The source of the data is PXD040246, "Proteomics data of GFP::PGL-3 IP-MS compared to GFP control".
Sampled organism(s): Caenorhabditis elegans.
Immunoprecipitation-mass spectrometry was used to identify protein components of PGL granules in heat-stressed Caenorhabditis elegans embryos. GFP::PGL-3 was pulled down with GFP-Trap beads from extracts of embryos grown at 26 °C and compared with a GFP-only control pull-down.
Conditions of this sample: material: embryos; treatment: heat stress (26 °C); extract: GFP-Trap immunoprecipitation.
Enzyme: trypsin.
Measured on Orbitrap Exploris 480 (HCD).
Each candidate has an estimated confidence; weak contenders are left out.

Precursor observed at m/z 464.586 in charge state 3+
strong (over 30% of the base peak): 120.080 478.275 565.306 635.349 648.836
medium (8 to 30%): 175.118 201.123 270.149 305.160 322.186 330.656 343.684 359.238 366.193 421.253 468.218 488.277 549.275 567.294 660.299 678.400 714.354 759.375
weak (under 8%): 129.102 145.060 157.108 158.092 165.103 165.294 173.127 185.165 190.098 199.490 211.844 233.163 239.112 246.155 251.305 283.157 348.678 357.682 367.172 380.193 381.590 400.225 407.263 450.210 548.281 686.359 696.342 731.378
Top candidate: TQHTVFLSGVFR
Estimated confidence: secure, 99%
Modified residues: none; Calculated mass: 1390.7357 Da; Backbone bonds with an ion: 8 of 11; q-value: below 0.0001; From protein: Probable coatomer subunit gamma (copg-1, Q22498); Residues: 817-828; Species: Caenorhabditis elegans; Stretches of unproven order: T1-H3, V5-F6
Interpreted peaks:
565.306  y5
120.080  imm. F
478.275  y4
175.118  y1
549.275  b5-H2O
714.354  b6
678.400  y6
322.186  y2
468.218  b4
305.160  y2-NH3
201.123  TV internal
421.253  y3
367.172  b3
696.342  b6-H2O
450.210  b4-H2O
548.281  y5-NH3
686.359  a6
173.127  TV-CO internal
145.060  SG internal
239.112  HT internal
357.682  b6²⁺
283.157  y5²⁺
348.678  b6-H2O²⁺
157.108  y1-H2O
158.092  y1-NH3